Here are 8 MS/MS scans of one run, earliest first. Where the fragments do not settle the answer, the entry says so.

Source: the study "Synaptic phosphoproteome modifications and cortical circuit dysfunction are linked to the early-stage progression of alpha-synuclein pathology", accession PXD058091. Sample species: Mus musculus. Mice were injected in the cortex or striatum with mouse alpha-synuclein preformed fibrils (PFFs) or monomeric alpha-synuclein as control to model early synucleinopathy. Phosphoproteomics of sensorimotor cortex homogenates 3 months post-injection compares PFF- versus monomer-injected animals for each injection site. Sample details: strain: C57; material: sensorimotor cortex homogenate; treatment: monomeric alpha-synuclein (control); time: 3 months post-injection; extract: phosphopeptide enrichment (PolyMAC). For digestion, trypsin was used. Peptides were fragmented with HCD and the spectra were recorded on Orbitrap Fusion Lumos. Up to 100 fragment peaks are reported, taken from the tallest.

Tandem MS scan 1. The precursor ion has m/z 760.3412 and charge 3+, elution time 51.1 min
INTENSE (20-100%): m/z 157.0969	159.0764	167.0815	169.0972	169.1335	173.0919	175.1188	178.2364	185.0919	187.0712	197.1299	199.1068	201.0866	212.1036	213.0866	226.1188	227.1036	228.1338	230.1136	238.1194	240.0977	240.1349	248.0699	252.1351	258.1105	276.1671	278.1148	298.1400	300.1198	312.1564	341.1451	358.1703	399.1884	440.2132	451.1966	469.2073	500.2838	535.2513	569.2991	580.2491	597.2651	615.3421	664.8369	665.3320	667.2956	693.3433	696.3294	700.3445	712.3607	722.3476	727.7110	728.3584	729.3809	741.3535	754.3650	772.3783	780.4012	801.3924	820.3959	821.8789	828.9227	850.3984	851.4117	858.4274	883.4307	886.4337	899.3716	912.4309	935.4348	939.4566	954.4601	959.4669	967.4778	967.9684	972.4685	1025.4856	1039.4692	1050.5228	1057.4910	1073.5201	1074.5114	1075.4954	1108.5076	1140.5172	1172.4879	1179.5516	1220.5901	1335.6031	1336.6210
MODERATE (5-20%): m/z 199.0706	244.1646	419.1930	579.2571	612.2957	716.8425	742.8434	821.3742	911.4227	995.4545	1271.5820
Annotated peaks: {"175.1188": "y(1)", "500.2838": "y(4)", "899.3716": "y(7)", "240.0977": "b(2)", "341.1451": "b(3)", "469.2073": "b(4)", "597.2651": "b(5)", "696.3294": "b(6)", "911.4227": "b(8)", "569.2991": "y(5)-H3PO4", "700.3445": "y(6)-H3PO4", "801.3924": "y(7)-H3PO4", "959.4669": "y(9)-H3PO4", "1075.4954": "y(19)-H2O^2", "451.1966": "b(4)-H2O", "579.2571": "b(5)-H2O", "212.1036": "a(2)", "883.4307": "a(8)", "312.1564": "internal PVD", "358.1703": "internal QTQ", "399.1884": "internal SPVD", "912.4309": "b(8)+i"}
Proposed sequence: [Gln->pyro-Glu]-QQTQQVQSPVDSATMS[Phospho]PVER
Posterior probability: 0.99
Chemical formula: C90H148N27O38PS
Monoisotopic mass: 2277.9937 Da
Share of listed intensity explained: 25%
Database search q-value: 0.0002
Precursor neutral mass: 2278.002 Da

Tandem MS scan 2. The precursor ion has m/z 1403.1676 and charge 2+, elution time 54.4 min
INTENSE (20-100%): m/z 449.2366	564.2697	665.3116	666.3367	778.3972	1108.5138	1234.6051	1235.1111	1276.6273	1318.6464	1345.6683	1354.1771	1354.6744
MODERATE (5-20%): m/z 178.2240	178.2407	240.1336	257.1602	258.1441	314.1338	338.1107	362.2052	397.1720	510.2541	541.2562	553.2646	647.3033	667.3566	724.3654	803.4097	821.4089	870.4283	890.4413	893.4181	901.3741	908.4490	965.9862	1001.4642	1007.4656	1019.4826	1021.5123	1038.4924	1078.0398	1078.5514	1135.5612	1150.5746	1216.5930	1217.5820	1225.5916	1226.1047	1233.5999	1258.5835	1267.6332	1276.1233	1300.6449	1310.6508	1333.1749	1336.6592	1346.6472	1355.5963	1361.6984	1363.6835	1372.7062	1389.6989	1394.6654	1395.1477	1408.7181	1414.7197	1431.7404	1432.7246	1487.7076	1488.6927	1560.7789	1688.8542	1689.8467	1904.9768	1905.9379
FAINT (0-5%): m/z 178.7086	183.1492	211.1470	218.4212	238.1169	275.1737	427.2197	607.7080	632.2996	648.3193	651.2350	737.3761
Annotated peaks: {"275.1737": "y(2)", "362.2052": "y(3)", "449.2366": "y(4)", "564.2697": "y(5)", "665.3116": "y(6)", "778.3972": "y(7)", "893.4181": "y(8)", "1007.4656": "y(9)", "1108.5138": "y(10)", "1318.6464": "y(12)", "1431.7404": "y(13)", "1560.7789": "y(14)", "1688.8542": "y(15)", "1904.9768": "y(17)", "1021.5123": "y(18)^2", "1078.0398": "y(19)^2", "1135.5612": "y(20)^2", "1234.6051": "y(22)^2", "338.1107": "b(3)", "651.2350": "b(6)", "901.3741": "b(8)", "257.1602": "y(2)-H2O", "258.1441": "y(2)-NH3", "647.3033": "y(6)-H2O", "1300.6449": "y(12)-H2O", "1414.7197": "y(13)-NH3", "1225.5916": "y(22)-H2O^2", "1226.1047": "y(22)-NH3^2", "1276.1233": "y(23)-H3PO4^2", "240.1336": "b(3)-H3PO4", "553.2646": "b(6)-H3PO4", "666.3367": "b(7)-H3PO4", "803.4097": "b(8)-H3PO4", "890.4413": "b(9)-H3PO4", "1019.4826": "b(10)-H3PO4", "1276.6273": "b(12)-H3PO4", "1389.6989": "b(13)-H3PO4", "1354.1771": "p-H3PO4^2", "1394.6654": "p-NH3^2", "314.1338": "internal PTD", "427.2197": "internal PTDI", "1235.1111": "y(22)^2+i", "1689.8467": "y(15)+i"}
Proposed sequence: VGT[Phospho]PTDIHSEKELPITNDITDSSQK
Posterior probability: 0.98
Chemical formula: C115H190N31O48P
Monoisotopic mass: 2804.3117 Da
Share of listed intensity explained: 61%
Precursor neutral mass: 2804.321 Da

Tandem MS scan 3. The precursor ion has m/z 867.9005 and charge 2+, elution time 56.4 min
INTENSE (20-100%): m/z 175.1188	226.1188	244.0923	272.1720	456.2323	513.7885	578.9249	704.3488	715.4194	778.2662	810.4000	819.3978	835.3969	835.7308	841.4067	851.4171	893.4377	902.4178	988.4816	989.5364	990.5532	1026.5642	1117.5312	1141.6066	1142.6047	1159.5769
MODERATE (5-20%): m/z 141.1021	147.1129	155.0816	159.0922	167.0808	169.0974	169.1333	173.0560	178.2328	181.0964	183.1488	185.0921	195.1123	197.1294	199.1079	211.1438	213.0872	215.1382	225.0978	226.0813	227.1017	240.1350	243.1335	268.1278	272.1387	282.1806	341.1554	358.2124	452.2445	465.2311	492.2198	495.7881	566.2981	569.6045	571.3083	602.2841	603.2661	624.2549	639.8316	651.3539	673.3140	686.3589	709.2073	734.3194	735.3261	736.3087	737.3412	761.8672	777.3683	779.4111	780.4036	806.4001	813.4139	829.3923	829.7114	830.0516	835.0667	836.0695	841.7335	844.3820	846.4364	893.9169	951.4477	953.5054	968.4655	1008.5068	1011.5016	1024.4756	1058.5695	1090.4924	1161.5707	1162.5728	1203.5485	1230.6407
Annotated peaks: {"175.1188": "y(1)", "272.1720": "y(2)", "651.3539": "y(5)", "779.4111": "y(6)", "989.5364": "y(8)", "173.0560": "b(2)", "244.0923": "b(3)", "1058.5695": "y(9)-H3PO4", "1230.6407": "y(11)-H3PO4", "737.3412": "y(12)-H2O^2", "226.0813": "b(3)-H2O"}
Proposed sequence: DGAYATS[Phospho]PLQHLEPR
Posterior probability: 0.80
Close rivals: DGAYAT[Phospho]SPLQHLEPR (confidence 0.10)
The site of the modification is ambiguous.
Precursor neutral mass: 1733.786 Da

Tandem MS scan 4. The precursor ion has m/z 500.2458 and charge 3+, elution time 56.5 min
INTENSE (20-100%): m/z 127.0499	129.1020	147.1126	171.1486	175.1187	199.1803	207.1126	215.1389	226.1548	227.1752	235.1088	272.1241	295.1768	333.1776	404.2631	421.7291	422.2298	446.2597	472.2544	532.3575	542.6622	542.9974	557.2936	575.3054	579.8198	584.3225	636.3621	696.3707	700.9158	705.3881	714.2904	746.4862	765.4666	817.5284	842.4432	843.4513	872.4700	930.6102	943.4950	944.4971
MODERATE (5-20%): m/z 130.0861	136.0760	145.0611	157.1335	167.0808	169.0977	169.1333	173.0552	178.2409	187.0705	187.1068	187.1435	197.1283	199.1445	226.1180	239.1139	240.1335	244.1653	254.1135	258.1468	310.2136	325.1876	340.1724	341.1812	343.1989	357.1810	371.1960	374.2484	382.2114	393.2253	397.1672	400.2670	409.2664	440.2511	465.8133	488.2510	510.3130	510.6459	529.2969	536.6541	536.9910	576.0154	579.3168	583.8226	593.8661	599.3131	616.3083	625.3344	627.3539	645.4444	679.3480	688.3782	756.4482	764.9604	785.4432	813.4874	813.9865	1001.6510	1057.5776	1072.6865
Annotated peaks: {"147.1126": "y(1)", "333.1776": "y(3)", "446.2597": "y(4)", "575.3054": "y(5)", "688.3782": "y(6)", "785.4432": "y(7)", "393.2253": "y(7)^2", "872.4700": "y(8)", "235.1088": "b(2)", "714.2904": "b(6)", "129.1020": "y(1)-H2O", "130.0861": "y(1)-NH3", "258.1468": "y(2)-H2O", "557.2936": "y(5)-H2O", "583.8226": "y(11)-H3PO4^2", "616.3083": "b(6)-H3PO4", "357.1810": "b(7)-H3PO4^2", "397.1672": "b(7)-H2O^2", "207.1126": "a(2)", "584.3225": "y(11)-H3PO4^2+i"}
Proposed sequence: SFS[Phospho]PKSPLELGEK
Posterior probability: 0.95
Chemical formula: C64H104N15O24P
Monoisotopic mass: 1497.7116 Da
Share of listed intensity explained: 26%
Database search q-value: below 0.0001
Precursor neutral mass: 1497.716 Da

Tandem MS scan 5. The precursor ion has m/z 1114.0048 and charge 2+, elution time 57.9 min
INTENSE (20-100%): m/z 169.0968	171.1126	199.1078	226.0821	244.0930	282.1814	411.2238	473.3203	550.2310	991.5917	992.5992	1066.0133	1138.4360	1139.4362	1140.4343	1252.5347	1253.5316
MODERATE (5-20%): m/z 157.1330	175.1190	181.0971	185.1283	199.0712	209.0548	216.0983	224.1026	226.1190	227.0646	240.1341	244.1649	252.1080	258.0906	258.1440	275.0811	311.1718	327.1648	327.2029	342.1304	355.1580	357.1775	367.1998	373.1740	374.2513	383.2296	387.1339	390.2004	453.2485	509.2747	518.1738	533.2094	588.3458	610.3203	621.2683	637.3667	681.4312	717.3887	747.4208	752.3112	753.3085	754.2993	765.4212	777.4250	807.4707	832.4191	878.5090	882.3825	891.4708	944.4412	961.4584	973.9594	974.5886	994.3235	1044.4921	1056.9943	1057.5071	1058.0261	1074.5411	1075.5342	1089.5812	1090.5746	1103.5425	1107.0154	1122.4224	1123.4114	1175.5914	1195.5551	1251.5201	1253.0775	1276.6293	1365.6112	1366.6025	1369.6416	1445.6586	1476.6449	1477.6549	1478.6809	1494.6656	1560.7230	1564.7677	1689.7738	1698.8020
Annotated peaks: {"390.2004": "y(3)", "550.2310": "y(4)", "621.2683": "y(5)", "752.3112": "y(6)", "1138.4360": "y(9)", "1251.5201": "y(10)", "185.1283": "b(2)", "1089.5812": "b(10)", "258.1440": "y(2)-H2O", "373.1740": "y(3)-NH3", "533.2094": "y(4)-NH3", "944.4412": "y(16)-H3PO4^2", "311.1718": "b(4)-H3PO4", "509.2747": "b(6)-H3PO4", "637.3667": "b(7)-H3PO4", "765.4212": "b(8)-H3PO4", "878.5090": "b(9)-H3PO4", "991.5917": "b(10)-H3PO4", "157.1330": "a(2)", "992.5992": "b(10)-H3PO4+i"}
Proposed sequence: ALGS[Phospho]PTKQLLPC[Carbamidomethyl]EMAC[Carbamidomethyl]NEK
Posterior probability: 0.80
Close rivals: ALGSPT[Phospho]KQLLPC[Carbamidomethyl]EMAC[Carbamidomethyl]NEK (confidence 0.20)
The site of the modification is ambiguous.
Precursor neutral mass: 2225.995 Da

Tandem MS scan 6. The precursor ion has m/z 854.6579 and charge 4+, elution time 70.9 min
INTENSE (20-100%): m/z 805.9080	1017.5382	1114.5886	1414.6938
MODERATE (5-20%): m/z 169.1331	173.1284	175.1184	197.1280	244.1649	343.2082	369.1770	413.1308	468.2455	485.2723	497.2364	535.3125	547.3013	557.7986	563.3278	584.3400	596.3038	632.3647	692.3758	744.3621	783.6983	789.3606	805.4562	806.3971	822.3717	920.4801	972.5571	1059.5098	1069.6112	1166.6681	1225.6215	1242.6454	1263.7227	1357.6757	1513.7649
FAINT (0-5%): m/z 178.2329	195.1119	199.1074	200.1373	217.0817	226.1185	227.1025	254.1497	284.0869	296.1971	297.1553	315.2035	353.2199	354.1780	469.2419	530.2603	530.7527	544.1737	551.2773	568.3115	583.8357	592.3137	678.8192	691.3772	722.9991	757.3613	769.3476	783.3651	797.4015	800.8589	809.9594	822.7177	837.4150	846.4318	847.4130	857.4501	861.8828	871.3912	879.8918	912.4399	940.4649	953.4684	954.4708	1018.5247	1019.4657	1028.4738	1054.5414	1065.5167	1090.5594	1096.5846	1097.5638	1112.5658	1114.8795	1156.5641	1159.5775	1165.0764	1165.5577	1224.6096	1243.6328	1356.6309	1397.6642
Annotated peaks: {"175.1184": "y(1)", "547.3013": "y(5)", "972.5571": "y(9)", "1069.6112": "y(10)", "535.3125": "y(10)^2", "1166.6681": "y(11)", "583.8357": "y(11)^2", "1263.7227": "y(12)", "632.3647": "y(12)^2", "744.3621": "b(6)", "857.4501": "b(7)", "1059.5098": "b(9)", "530.2603": "b(9)^2", "1356.6309": "b(12)-H3PO4", "678.8192": "b(12)-H3PO4^2", "800.8589": "b(14)-H3PO4^2", "879.8918": "b(16)-H3PO4^2", "584.3400": "y(11)^2+i"}
Proposed sequence: FPVREDLSDVT[Phospho]DEDTGPAQPPPPSKLPGAFR
Posterior probability: 0.80
Close rivals: FPVREDLSDVTDEDT[Phospho]GPAQPPPPSKLPGAFR (confidence 0.10)
The site of the modification is ambiguous.
Precursor neutral mass: 3414.602 Da
Probable second peptide in the scan: VPVGDQPPDIEFQIR/2 at m/z 855.45, with b(2) 197.1280, b(3) 296.1971, b(4) 353.2199, b(5) 468.2455, y(4) 563.3278, b(6) 596.3038, y(5) 692.3758, y(6) 805.4562, y(7) 920.4801, y(8) 1017.5382, b(10) 1018.5247, y(9) 1114.5886, y(10) 1242.6454, y(11) 1357.6757, y(12) 1414.6938, y(13) 1513.7649

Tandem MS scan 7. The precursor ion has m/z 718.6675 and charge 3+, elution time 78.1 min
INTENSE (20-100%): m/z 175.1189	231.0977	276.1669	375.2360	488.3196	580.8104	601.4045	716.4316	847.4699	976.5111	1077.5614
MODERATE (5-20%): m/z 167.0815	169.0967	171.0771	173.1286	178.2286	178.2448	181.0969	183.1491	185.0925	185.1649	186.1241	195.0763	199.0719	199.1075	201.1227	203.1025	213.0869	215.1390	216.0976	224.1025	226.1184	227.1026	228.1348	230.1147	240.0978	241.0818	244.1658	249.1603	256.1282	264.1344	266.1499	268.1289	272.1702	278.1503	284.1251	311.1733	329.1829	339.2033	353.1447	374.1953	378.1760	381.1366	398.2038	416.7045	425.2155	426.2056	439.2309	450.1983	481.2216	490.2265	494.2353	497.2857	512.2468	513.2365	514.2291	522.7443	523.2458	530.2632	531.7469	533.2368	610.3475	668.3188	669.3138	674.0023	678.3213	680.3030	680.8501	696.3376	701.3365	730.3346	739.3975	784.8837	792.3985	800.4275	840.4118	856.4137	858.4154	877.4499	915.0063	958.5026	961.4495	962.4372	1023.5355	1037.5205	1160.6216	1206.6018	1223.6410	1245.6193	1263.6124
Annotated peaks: {"175.1189": "y(1)", "276.1669": "y(2)", "375.2360": "y(3)", "488.3196": "y(4)", "601.4045": "y(5)", "716.4316": "y(6)", "847.4699": "y(7)", "976.5111": "y(8)", "1077.5614": "y(9)", "1206.6018": "y(10)", "1263.6124": "y(11)", "680.8501": "y(12)^2", "216.0976": "b(2)", "329.1829": "b(3)", "530.2632": "b(5)", "958.5026": "y(8)-H2O", "1245.6193": "y(11)-H2O", "199.0719": "b(2)-NH3", "311.1733": "b(3)-H2O", "425.2155": "b(4)-H2O", "512.2468": "b(5)-H2O", "513.2365": "b(5)-NH3", "696.3376": "b(7)-H3PO4", "167.0815": "internal SP-H2O", "173.1286": "internal SL-CO", "185.0925": "internal SP", "201.1227": "internal SL", "203.1025": "internal ET-CO", "213.0869": "internal ET-H2O", "228.1348": "internal LN", "231.0977": "internal ET", "284.1251": "internal PGE"}
Proposed sequence: QSLNSPS[Phospho]PGETEMDLLVTR
Posterior probability: 0.95
Chemical formula: C86H145N24O36PS
Monoisotopic mass: 2152.9712 Da
Share of listed intensity explained: 56%
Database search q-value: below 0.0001
Precursor neutral mass: 2152.981 Da

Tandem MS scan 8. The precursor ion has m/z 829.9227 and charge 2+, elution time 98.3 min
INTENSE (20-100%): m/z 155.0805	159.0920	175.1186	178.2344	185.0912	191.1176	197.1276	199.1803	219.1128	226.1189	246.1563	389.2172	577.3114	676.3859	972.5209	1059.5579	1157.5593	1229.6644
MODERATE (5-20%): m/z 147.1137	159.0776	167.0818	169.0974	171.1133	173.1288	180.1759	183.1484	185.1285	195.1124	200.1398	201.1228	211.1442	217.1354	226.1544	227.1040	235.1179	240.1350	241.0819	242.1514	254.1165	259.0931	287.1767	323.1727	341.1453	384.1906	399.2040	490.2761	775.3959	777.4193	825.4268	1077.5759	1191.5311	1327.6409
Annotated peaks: {"175.1186": "y(1)", "246.1563": "y(2)", "490.2761": "y(4)", "577.3114": "y(5)", "676.3859": "y(6)", "1327.6409": "y(13)", "219.1128": "b(2)", "389.2172": "b(4)", "972.5209": "y(10)-H3PO4", "1059.5579": "y(11)-H3PO4", "1229.6644": "y(13)-H3PO4", "191.1176": "a(2)", "171.1133": "internal LG", "173.1288": "internal LS-CO", "185.1285": "internal AL", "201.1228": "internal LS", "242.1514": "internal ALG"}
Proposed sequence: FALGLSGGS[Phospho]LVSMLAR
Posterior probability: 0.95
Chemical formula: C70H120N19O23PS
Monoisotopic mass: 1657.8263 Da
Share of listed intensity explained: 47%
Precursor neutral mass: 1657.831 Da